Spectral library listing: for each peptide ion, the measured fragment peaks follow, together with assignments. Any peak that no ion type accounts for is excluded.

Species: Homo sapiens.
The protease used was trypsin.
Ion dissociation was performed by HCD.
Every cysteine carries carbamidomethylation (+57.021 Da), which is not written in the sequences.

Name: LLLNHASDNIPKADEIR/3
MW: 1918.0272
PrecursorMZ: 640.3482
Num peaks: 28
70.07 20 immonium P
84.04 9 immonium E-18
84.08 5 immonium K-17
86.10 100 immonium L/I
87.06 5 immonium N
102.06 6 immonium E
110.07 12 immonium H
175.12 7 y1
199.18 20 a2
209.10 3 int. HA
226.15 7 int. PK
227.18 18 b2
252.11 4 int. NH
288.20 15 y2
414.73 29 y7^2
417.24 5 y3
527.27 6 y14^3
528.30 4 y9^2
564.96 6 y15^3
603.31 12 y5
629.33 4 y11^2
664.84 6 y12^2
731.41 6 y6
733.37 9 y13^2
790.40 4 y14^2
790.90 4 y14^2+i
828.46 18 y7
978.49 3 b9
Confidence in the match: 99%

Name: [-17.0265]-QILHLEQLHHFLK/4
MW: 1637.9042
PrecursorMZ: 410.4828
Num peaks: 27
102.06 13 immonium E
110.07 84 immonium H
120.08 61 immonium F
129.10 71 y1-18
130.09 44 y1-17
147.11 76 y1
197.13 100 a2
225.12 6 b2
242.18 11 y2-18
260.20 58 y2
341.20 6 y5^2
364.23 7 int. ILH
407.26 13 y3
434.57 38 y10^3
447.27 9 a4
453.25 9 y7-17^2
472.27 11 y11^3
472.60 13 y11^3+i
475.26 13 b4
517.28 9 y8-18^2
526.29 4 y8^2
544.33 14 y4
582.83 20 y9^2
588.35 6 b5
651.36 6 y10^2
681.38 7 y5
690.36 7 b11^2
Confidence in the match: 99%